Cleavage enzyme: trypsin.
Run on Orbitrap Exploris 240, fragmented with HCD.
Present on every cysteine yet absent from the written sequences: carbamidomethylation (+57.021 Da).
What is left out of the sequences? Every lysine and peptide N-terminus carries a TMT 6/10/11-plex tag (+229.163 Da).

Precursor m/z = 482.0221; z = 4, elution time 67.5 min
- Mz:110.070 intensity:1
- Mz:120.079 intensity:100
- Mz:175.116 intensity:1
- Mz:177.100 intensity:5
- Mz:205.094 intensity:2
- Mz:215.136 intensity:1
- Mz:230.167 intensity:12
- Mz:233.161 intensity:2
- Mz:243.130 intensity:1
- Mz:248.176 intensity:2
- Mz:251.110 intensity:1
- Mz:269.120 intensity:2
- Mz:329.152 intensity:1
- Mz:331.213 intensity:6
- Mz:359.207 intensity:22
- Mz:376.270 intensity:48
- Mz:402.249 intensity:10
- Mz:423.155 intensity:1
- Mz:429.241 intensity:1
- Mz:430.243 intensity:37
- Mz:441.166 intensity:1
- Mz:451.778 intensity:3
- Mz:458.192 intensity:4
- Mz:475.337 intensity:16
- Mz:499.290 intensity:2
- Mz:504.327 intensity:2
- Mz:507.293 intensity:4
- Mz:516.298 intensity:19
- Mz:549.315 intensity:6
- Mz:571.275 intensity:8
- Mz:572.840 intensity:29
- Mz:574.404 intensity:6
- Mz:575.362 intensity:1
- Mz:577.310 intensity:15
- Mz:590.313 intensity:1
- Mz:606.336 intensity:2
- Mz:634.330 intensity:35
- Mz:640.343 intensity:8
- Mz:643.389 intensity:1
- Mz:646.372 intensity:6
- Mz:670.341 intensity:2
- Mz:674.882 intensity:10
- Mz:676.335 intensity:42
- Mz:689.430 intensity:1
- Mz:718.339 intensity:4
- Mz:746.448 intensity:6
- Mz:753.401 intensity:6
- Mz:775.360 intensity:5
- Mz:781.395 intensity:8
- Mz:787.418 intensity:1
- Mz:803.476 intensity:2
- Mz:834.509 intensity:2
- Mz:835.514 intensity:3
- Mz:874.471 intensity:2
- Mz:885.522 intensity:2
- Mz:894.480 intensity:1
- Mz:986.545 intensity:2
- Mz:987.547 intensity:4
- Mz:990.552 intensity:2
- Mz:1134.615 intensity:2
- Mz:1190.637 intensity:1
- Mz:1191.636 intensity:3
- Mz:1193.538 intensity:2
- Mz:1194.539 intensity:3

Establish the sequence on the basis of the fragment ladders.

Given a precursor m/z of 482.0221 and a charge of 4+, the neutral mass equals 1924.059 Da.

Reading the y ions from the C-terminus, with water plus a proton (19.018) as the start:
y1 376.270: +357.252 = K(+229.16)
y2 475.337: +99.067 = V
y3 574.404: +99.067 = V
y4 689.430: +115.026 = D
y5 746.448: +57.018 = G
Gap between the last y ion and the whole peptide (MH+): 1178.62 = an open gap

The b-ion series, read from the N-terminus, with a start of 1.007 (one proton):
b1 359.207: +358.200 = E with the terminal +229.16
b2 430.243: +71.036 = A
b3 577.310: +147.067 = F
b4 634.330: +57.020 = G
b5 781.395: +147.065 = F
b6 894.480: +113.085 = L/I

The complement of y 746.448 lies 285.15 from b 894.480: tentatively E + R, or V + W, order unknown

Reading, N- to C-terminus: EAFGFL[285.15]GDVVK (unresolved stretches are given as masses). Each L may be isoleucine.

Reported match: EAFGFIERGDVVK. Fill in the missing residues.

- ER: calculated 285.144, observed 285.15
Whole peptide: calculated 1924.082 Da, measured 1924.059.

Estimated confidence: near certain, 99%
Fragment annotation: 376.27 -> y1, 475.34 -> y2, 574.40 -> y3, 689.43 -> y4, 746.45 -> y5, 451.78 -> y6^2, 516.30 -> y7^2, 572.84 -> y8^2, 646.37 -> y9^2, 674.88 -> y10^2, 359.21 -> b1, 430.24 -> b2, 577.31 -> b3, 634.33 -> b4, 781.40 -> b5, 894.48 -> b6, 590.31 -> b8^2, 676.34 -> b10^2, 885.52 -> y6-NH3, 507.29 -> y7-H2O^2, 331.21 -> a1, 402.25 -> a2, 549.32 -> a3, 606.34 -> a4, 753.40 -> a5, 177.10 -> int(FG-CO), 205.09 -> int(FG), 215.14 -> int(IE-CO), 243.13 -> int(IE), 329.15 -> int(RGD), 458.19 -> int(ERGD), 120.08 -> Imm-F, 230.17 -> whole tag